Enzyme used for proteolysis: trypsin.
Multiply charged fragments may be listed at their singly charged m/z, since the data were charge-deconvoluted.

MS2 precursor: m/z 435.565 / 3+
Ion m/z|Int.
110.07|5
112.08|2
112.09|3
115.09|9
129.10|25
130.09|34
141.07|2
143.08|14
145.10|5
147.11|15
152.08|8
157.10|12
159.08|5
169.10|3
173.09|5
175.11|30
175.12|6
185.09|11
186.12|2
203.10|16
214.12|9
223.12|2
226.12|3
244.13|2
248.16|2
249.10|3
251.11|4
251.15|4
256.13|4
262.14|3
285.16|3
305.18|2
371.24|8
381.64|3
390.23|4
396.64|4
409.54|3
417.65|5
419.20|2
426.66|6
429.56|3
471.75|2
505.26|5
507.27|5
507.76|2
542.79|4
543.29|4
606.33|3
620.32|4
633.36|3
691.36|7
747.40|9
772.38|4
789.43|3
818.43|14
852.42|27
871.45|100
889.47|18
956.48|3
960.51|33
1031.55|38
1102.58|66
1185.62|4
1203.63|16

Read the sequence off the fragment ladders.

The neutral mass of the precursor (m/z 435.565, 3+) is 1303.673 Da.

y ions read from the C-terminal end; the starting point is water plus a proton (19.018):
y1 147.11: +128.09 = K
y2 262.14: +115.03 = D
y3 390.23: +128.09 = K
y4 505.26: +115.03 = D
y5 633.36: +128.10 = K
y6 747.40: +114.04 = N
y7 818.43: +71.03 = A
y8 889.47: +71.04 = A
y9 960.51: +71.04 = A
y10 1031.55: +71.04 = A
y11 1102.58: +71.03 = A
y12 1203.63: +101.05 = T
What is left from the last y ion to MH+: 101.05 = T

Matched peptide: TTAAAAANKDKDK. Calculated mass: 1303.673 Da.

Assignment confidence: 0.99
Peak labels: 1102.58: y11+, 1031.55: y10+, 130.09: y1-NH3+, 960.51: y9+, 175.11: a2+, 129.10: y1-H2O+, 889.47: y8+, 1203.63: y12+, 203.10: b2+, 147.11: y1+, 818.43: y7+, 143.08: int AA, 185.09: b2-H2O+, 214.12: int AAA, 747.40: y6+, 115.09: int AA-CO, 173.09: int TA, 507.27: y10-H2O++, 145.10: int TA-CO, 505.26: y4+, 390.23: y3+, 1185.62: y12-H2O+, 542.79: y11-H2O++, 543.29: y11-NH3++, 256.13: b3-H2O+, 262.14: y2+, 285.16: int AAAA, 429.56: p-H2O+++, 633.36: y5+, 244.13: y2-H2O+, 507.76: y10-NH3++, 471.75: y9-H2O++